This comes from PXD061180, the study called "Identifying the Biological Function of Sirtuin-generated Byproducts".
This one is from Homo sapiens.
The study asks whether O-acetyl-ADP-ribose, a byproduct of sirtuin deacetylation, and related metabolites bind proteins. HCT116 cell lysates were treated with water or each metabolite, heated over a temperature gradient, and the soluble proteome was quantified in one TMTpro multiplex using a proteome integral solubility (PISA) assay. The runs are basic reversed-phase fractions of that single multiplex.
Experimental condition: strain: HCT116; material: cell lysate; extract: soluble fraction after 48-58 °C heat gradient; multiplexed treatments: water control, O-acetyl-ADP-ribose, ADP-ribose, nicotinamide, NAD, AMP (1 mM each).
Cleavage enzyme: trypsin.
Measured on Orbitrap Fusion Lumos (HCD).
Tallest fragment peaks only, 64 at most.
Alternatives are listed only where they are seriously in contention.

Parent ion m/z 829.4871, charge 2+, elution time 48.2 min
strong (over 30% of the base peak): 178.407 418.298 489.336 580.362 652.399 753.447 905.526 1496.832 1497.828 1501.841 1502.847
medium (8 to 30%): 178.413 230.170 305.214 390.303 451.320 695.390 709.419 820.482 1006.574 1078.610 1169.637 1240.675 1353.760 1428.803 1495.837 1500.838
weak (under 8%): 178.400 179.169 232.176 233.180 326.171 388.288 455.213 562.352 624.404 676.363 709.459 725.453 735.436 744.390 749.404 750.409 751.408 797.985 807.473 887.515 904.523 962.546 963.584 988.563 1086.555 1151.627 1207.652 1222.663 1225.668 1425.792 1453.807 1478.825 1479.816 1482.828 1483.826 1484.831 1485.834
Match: [TMTpro]-LAYTPLDEK[TMTpro] (99%)
Modifications: a TMTpro tag on the N-terminus and a TMTpro tag on K9 | Calculated mass: 1656.9584 Da | Mass error: +0.8 ppm | Matched intensity: 58% | Specificity: one end was not made by the enzyme
What each peak is:
- 305.21: cleaved tag
- 326.17: int. PLD
- 390.30: a1
- 418.30: b1
- 451.32: y1
- 455.21: int. PLDE
- 489.34: b2
- 562.35: y2-H2O
- 580.36: y2
- 624.40: a3
- 652.40: b3
- 695.39: y3
- 725.45: a4
- 735.44: b4-H2O
- 753.45: b4
- 820.48: prec-H2O++
- 887.52: y5-H2O
- 905.53: y5
- 963.58: b6
- 988.56: y6-H2O
- 1006.57: y6
- 1078.61: b7
- 1151.63: y7-H2O
- 1169.64: y7
- 1207.65: b8
- 1222.66: y8-H2O
- 1240.68: y8